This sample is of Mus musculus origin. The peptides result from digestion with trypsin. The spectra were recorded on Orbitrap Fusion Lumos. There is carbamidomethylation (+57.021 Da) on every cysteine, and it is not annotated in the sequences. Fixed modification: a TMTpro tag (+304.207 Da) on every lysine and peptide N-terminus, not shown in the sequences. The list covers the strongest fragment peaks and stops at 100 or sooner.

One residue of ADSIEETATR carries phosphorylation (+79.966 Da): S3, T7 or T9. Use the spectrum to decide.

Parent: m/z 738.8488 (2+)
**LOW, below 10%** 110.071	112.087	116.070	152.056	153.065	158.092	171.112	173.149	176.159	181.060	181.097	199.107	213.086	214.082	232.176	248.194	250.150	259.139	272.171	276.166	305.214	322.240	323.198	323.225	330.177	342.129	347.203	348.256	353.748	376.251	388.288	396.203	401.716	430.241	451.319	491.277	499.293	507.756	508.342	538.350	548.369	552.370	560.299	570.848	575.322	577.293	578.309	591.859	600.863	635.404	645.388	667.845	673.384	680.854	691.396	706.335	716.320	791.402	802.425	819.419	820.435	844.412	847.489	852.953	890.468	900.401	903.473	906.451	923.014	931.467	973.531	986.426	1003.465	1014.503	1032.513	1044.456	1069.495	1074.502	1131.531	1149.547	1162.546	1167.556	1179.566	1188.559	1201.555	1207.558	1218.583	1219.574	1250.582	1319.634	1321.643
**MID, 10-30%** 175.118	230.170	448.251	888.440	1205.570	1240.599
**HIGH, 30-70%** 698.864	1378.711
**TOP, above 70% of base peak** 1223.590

Take y4 at 448.251, y5 at 577.293 and y7 at 819.419: this evidence fits S3 and not T7. S3 fits y4 at 448.251, y5 at 577.293 and y7 at 819.419; the alternative, T9, fails to. The modified residue is S3: ADS[Phospho]IEETATR.

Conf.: almost certain, 99%
Peaks accounted for: 175.118: y1 +R, 276.166: y2 +T, 347.203: y3 +A, 448.251: y4 +T, 577.293: y5 +E, 706.335: y6 +E, 819.419: y7 +I, 376.251: b1 +A, 491.277: b2 +D, 900.401: b5 +S[Phospho]IE, 158.092: y1-17, 259.139: y2-17, 330.177: y3-17, 430.241: y4-18, 888.440: y8-98, 1003.465: y9-98, 560.299: b3-98, 673.384: b4-98, 802.425: b5-98, 931.467: b6-98, 1032.513: b7-98, 348.256: a1, 112.087: Imm-R-17, 305.214: tag ion